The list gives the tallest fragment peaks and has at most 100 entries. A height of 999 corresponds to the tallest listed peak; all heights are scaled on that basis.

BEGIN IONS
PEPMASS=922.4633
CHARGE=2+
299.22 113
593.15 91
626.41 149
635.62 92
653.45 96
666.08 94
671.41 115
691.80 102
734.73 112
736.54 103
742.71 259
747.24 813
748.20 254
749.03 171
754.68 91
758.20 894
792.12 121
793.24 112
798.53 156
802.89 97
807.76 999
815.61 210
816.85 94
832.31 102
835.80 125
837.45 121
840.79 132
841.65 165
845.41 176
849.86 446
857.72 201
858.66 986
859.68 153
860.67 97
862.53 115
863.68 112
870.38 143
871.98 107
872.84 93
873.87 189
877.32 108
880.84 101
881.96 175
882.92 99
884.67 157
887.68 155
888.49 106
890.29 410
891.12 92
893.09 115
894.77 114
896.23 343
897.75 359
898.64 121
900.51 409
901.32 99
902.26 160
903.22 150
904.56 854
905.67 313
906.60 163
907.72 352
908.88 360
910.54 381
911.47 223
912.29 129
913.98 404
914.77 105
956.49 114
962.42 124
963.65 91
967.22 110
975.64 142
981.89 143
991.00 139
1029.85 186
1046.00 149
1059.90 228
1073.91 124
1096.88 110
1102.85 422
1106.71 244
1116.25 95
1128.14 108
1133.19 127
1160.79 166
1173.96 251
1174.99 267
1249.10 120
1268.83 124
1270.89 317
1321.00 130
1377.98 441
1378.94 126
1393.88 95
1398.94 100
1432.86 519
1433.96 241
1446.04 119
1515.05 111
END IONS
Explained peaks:
653.45  b6-H2O
671.41  b6
742.71  b7
758.20  y14^2
807.76  y15^2
815.61  y7
849.86  b16^2
1029.85  b10
1046.00  y9
1102.85  y10
1173.96  y11
1270.89  b12
1321.00  y12
1377.98  y13
1378.94  y13+i
1398.94  b13
1515.05  y14
Proposed sequence: TEVHGFAGDDQLKDALK - very strong, 99%
Mods: none | Formula: C80H126N22O28 | Monoisotopic mass: 1842.9112 Da | Mass error: +0.5 ppm | Matched intensity: 25% | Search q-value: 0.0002 | Observed mass: 1842.912 Da | Residues whose order the peaks leave open: T1-E2, Q11-L12, D14-L16

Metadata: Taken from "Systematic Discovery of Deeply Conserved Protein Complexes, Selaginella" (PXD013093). The analysed material came from Selaginella moellendorffii. Recorded for this sample: run type: fraction series; material: green tissue; extract: native protein extract, size exclusion chromatography; fraction: SEC fraction 23. The proteins had been digested by trypsin. Source instrument: Orbitrap Fusion Lumos. Fragments were measured at unit resolution, so match them within 0.5 m/z.